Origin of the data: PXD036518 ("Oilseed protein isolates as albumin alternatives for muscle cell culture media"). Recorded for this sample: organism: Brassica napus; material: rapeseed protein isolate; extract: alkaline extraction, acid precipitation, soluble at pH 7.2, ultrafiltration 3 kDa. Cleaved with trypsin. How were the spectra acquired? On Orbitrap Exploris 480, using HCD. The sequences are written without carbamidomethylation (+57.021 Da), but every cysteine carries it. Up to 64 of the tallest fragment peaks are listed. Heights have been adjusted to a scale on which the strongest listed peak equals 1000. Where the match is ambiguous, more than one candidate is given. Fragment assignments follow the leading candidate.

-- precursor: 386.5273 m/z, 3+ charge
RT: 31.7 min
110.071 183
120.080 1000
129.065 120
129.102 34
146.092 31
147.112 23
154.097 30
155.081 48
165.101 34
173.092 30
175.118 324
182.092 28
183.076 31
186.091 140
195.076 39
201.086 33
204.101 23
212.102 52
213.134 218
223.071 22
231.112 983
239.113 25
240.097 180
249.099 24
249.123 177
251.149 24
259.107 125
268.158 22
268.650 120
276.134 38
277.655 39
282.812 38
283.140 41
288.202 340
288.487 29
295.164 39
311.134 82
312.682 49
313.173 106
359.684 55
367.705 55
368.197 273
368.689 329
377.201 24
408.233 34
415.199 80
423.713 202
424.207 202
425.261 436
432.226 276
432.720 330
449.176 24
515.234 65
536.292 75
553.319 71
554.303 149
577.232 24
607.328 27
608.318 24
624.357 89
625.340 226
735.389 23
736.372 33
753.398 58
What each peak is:
110.07 → H immonium
120.08 → F immonium
173.09 → internal AQ[+0.9840]-CO
175.12 → y1
201.09 → internal AQ[+0.9840]
213.13 → y3++
249.12 → a2
251.15 → internal HL
259.11 → b2-H2O
276.13 → internal FQ
277.66 → y4++
288.20 → y2
313.17 → y5++
368.69 → y6-NH3++
377.20 → y6++
408.23 → y3-NH3
425.26 → y3
432.72 → y7-NH3++
536.29 → y4-H2O
554.30 → y4
608.32 → y5-NH3
625.34 → y5
736.37 → y6-NH3
753.40 → y6
Possible identities:
1) EFQQAQ[+0.9840]HLR, 95%
Molecular formula: C50H76N16O16; Precursor error: -2.1 ppm; Backbone bonds with an ion: 6 of 8; Measured neutral mass: 1156.560 Da